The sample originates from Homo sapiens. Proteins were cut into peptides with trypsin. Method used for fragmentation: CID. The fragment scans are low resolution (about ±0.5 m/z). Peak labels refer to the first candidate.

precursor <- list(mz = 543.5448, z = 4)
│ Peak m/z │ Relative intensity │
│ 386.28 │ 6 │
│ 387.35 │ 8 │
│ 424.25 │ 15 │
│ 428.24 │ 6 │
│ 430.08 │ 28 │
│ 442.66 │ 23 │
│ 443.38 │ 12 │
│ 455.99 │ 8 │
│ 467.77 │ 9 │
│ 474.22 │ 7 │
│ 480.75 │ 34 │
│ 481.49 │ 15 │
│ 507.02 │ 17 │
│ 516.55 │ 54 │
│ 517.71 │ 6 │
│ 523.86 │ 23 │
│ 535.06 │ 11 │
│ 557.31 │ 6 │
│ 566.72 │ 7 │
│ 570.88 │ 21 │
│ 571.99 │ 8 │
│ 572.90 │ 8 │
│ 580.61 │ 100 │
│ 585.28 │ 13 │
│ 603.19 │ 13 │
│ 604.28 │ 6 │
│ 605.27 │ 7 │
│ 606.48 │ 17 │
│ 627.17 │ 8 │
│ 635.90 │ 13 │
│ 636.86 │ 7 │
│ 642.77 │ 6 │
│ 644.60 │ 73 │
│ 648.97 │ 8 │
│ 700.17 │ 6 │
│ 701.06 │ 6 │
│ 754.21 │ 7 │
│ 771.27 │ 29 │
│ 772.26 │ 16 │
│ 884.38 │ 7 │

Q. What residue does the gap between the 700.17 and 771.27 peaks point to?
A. Between the peaks lies a gap of 71.10, matching alanine (A), for which the residue mass is 71.04.

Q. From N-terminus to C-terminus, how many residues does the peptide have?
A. 17 residues in total.

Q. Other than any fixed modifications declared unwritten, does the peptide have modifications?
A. Yes. Modification(s): a TMT 6/10/11-plex tag on K12.

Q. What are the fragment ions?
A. {"y8++": 580.61, "y9++": 644.60, "y7++": 516.55, "y6++": 480.75, "b7": 771.27, "y9+++": 430.08, "b8++": 442.66, "b10++": 570.88, "b9++": 507.02, "b11++": 606.48, "b7 iso1": 772.26, "b5": 585.28, "y5": 603.19, "y10+++": 467.77, "y8+++": 387.35, "y4": 474.22, "b7-NH3": 754.21, "b8": 884.38, "y10++": 701.06, "y5 iso1": 604.28, "b6": 700.17}

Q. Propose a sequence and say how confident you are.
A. LNDLEDALQQAK(+229.16)EDLAR, confident, 99%

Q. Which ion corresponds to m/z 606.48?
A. For m/z 606.48, the assignment is b11++: the first 11 residues (LNDLEDALQQA), charge 2+.

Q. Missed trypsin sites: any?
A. Number missed: 1, directly after K12.

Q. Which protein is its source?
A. Keratin, type II cytoskeletal 1 (KRT1, P04264), residues 444 to 460.

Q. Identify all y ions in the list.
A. y4, y5, y6, y7, y8, y9 and y10.